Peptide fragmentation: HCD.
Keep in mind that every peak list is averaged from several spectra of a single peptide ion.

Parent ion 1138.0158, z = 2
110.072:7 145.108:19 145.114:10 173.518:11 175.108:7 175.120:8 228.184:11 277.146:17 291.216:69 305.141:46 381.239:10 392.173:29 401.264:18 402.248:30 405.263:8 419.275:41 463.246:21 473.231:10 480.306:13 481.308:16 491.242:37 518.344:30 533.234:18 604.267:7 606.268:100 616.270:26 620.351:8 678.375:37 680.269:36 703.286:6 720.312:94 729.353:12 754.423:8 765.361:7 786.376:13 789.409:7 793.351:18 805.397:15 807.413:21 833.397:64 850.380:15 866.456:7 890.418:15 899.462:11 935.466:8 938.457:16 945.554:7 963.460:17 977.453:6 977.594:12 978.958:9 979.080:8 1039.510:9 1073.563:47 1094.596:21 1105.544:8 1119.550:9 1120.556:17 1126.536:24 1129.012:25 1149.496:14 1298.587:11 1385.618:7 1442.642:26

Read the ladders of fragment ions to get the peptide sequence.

Converting the precursor at m/z 1138.0158 (2+) to neutral mass gives 2274.017 Da.

y ladder (C-terminus first), start = water + proton (19.018):
y1 291.216: +272.198 = K(+144.10)
y2 419.275: +128.059 = Q
y3 518.344: +99.069 = V
y ion 678.375: +160.031 = a gap that fits C + G (order open)
y ion 807.413: +129.038 = E
y ion 938.457: +131.044 = M
y ion 1039.510: +101.053 = T
y ion 1126.536: +87.026 = S
y ion 1298.587: +172.051 = a gap that fits D + G (order open)
y ion 1385.618: +87.031 = S
y ion 1442.642: +57.024 = G
The gap from the last y ion to the whole peptide (MH+) is 832.38, which corresponds to an open gap

Start at 1.007 (a proton) and follow the b series from the N-terminus:
b ion 305.141: +304.134 = a gap that fits C + G, after taking off the terminal +144.10 (order open)
b ion 392.173: +87.032 = S
b ion 491.242: +99.069 = V
b ion 606.268: +115.026 = D
b ion 720.312: +114.044 = N
b ion 833.397: +113.085 = L/I
b ion 890.418: +57.021 = G
b ion 977.453: +87.035 = S
b ion 1149.496: +172.043 = a gap that fits D + G (order open)

Reading, N- to C-terminus: <gap 304.134>SVDNLGS<gap 172.043>STME<gap 160.031>VQK(itraq4) (unresolved stretches are given as masses). Leu and Ile weigh the same, so both are written L.

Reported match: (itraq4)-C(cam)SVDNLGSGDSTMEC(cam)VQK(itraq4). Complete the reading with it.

The gap of 304.134 is (itraq4)-C(cam), calculated 304.133.
The gap of 172.043 is GD, calculated 172.048.
The gap of 160.031 is C(cam), calculated 160.031.
Calculated mass 2274.017 Da; observed 2274.017 Da.

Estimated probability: 0.99
What each peak is:
| m/z | ion |
|---|---|
| 606.268 | b4 |
| 720.312 | b5 |
| 291.216 | y1 |
| 833.397 | b6 |
| 305.141 | b1 |
| 419.275 | y2 |
| 491.242 | b3 |
| 678.375 | y4 |
| 518.344 | y3 |
| 402.248 | y2-NH3 |
| 392.173 | b2 |
| 1442.642 | y12 |
| 1129.012 | parent-H2O²⁺ |
| 1126.536 | y8 |
| 463.246 | a3 |
| 807.413 | y5 |
| 145.108 | tag ion |
| 401.264 | y2-H2O |
| 277.146 | a1 |
| 938.457 | y6 |
| 890.418 | b7 |
| 805.397 | a6 |
| 1149.496 | b10 |
| 1298.587 | y10 |
| 473.231 | b3-H2O |
| 1039.510 | y7 |
| 1385.618 | y11 |
| 789.409 | y5-H2O |
| 977.453 | b8 |
| 703.286 | b5-NH3 |